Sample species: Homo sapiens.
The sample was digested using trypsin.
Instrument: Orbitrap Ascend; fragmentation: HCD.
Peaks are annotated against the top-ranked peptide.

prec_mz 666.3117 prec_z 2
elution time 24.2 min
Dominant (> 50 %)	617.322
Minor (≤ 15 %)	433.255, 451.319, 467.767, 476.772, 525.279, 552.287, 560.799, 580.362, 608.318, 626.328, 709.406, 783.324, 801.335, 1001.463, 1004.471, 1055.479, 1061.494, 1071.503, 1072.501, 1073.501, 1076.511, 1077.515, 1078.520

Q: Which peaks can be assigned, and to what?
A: 433.255 y4²⁺, 451.319 y1, 467.767 y5-H3PO4²⁺, 525.279 y6-H3PO4²⁺, 560.799 y7-H3PO4²⁺, 580.362 y2, 617.322 p-H3PO4²⁺, 709.406 y3, 783.324 b7-H3PO4

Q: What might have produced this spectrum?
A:
1) [Acetyl]-AADS[Phospho]REEK[TMTpro] (confidence 0.99)